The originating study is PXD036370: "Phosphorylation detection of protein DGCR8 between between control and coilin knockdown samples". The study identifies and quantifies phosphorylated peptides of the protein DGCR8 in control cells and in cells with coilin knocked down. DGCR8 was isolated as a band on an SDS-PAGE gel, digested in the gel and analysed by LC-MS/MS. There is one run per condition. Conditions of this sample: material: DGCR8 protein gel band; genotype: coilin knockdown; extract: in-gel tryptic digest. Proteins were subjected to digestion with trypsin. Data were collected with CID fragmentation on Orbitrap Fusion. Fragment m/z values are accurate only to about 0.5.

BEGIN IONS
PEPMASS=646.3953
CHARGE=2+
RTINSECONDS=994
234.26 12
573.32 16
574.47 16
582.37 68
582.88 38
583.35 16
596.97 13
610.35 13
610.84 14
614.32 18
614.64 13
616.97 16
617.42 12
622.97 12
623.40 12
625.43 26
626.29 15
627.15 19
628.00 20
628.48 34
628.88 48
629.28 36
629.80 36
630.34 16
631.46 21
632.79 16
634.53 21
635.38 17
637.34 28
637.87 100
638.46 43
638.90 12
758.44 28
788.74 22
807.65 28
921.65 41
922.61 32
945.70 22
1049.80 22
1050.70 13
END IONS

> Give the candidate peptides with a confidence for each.
KNKPNLHILSK (high, 98%)

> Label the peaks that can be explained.
  234.26 y2
  582.37 b5
  637.87 p-H2O^2
  807.65 y7-NH3
  921.65 y8
  945.70 b8
  1049.80 y9
  1050.70 y9 M+1

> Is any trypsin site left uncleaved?
The count is 1, after K1.

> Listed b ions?
b5 and b8.

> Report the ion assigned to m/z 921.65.
mz=921.65; ion=y8; description=the last 8 residues (PNLHILSK), charge 1+

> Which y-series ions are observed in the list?
y2, y8 and y9.